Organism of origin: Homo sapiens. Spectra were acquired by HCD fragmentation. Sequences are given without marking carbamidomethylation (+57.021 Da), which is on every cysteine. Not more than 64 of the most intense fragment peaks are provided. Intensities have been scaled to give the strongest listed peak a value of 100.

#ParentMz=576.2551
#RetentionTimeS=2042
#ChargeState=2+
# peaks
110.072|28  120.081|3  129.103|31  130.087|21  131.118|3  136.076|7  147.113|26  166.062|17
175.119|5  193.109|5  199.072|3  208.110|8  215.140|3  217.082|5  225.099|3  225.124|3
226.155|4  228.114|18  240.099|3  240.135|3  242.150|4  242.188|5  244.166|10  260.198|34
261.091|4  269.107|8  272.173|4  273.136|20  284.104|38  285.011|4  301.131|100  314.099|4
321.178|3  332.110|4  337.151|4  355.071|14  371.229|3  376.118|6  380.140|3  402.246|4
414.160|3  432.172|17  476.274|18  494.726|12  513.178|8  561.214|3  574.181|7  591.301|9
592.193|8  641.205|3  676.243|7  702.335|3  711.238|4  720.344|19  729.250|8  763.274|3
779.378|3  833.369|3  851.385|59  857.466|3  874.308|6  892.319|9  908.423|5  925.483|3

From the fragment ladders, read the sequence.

Neutral precursor mass: 1150.496 Da, from m/z 576.2551 at charge 2+.

Take water plus a proton (19.018) as the start and read the y series from the C-terminus:
y1 147.113: +128.095 = K
y2 260.198: +113.085 = L/I
y4 476.274: +216.076 = a gap, perhaps D + T, or E + S
y5 591.301: +115.027 = D
y6 720.344: +129.043 = E
y7 851.385: +131.041 = M
What remains between the final y ion and the whole peptide (MH+)? 300.12 = a gap, perhaps H + Y, or N + W

b ladder from the N-terminus, baseline proton = 1.007:
b2 301.131: +300.124 = a gap, perhaps H + Y, or N + W
b3 432.172: +131.041 = M
b4 561.214: +129.042 = E
b5 676.243: +115.029 = D
b6 763.274: +87.031 = S
b7 892.319: +129.045 = E
Step from the last b ion to MH+ less water: 241.17 = a gap, perhaps K + L/I

From these steps alone: <gap 300.124>MEDSELK. Read L as L or I.

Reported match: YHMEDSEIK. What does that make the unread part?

Gap 300.124 -> YH (300.122)
The peptide's calculated mass is 1150.496 Da.

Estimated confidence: 99%
Fragment assignments: [(147.113, "y1"), (260.198, "y2"), (476.274, "y4"), (591.301, "y5"), (720.344, "y6"), (851.385, "y7"), (494.726, "y8²⁺"), (301.131, "b2"), (432.172, "b3"), (561.214, "b4"), (676.243, "b5"), (763.274, "b6"), (892.319, "b7"), (129.103, "y1-H2O"), (130.087, "y1-NH3"), (242.188, "y2-H2O"), (371.229, "y3-H2O"), (702.335, "y6-H2O"), (833.369, "y7-H2O"), (414.160, "b3-H2O"), (874.308, "b7-H2O"), (273.136, "a2"), (199.072, "int SE-H2O"), (217.082, "int SE"), (261.091, "int ME"), (269.107, "int HM"), (314.099, "int EDS-H2O"), (332.110, "int EDS"), (376.118, "int MED"), (513.178, "int HMED"), (110.072, "imm. H"), (136.076, "imm. Y")]